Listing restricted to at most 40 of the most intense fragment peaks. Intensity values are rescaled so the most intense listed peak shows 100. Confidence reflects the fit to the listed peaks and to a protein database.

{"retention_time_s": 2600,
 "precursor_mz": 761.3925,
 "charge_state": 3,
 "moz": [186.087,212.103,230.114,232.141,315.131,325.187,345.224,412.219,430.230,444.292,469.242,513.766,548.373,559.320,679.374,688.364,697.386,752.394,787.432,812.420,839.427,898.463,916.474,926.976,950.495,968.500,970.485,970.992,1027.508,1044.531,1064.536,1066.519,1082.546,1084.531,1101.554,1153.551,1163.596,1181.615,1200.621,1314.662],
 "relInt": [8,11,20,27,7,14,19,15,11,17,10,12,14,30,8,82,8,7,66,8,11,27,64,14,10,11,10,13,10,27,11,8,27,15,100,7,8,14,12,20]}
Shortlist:
1. GATLSGPIDGVNVGQEVEDVLGR: 0.99
Calculated monoisotopic mass: 2281.1550 Da | Bond coverage: 17 of 22 | Source protein: Glucose-6-phosphate isomerase (pgi, A0A0D8FXW8) | Location: 107-129 | Neutral mass: 2281.156 Da | Residues whose order the peaks leave open: G1-T3, P7-I8, G10-V11, G22-R23
Fragment annotation:
ion	m/z
y2	232.141
y3	345.224
y4	444.292
y5	559.320
y6	688.364
y7	787.432
y8	916.474
y9	1044.531
y10	1101.554
y11	1200.621
y12	1314.662
y17^2	898.463
y18^2	926.976
y19^2	970.485
b3	230.114
b5	430.230
b8	697.386
b9	812.420
b11	968.500
b12	1082.546
b13	1181.615
y9-NH3	1027.508
y9-H2O^2	513.766
y10-NH3	1084.531
b3-H2O	212.103
b4-H2O	325.187
b5-H2O	412.219
b6-H2O	469.242
b8-H2O	679.374
b11-H2O	950.495
b12-H2O	1064.536
b13-H2O	1163.596
int. GQ	186.087
int. GQE	315.131
y19^2 13C	970.992

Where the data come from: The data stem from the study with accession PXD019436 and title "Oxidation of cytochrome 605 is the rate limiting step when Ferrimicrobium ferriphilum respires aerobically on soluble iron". Organism of origin: Ferrimicrobium acidiphilum DSM 19497. Proteins were digested with trypsin. Spectra from Orbitrap Fusion, fragmentation method HCD.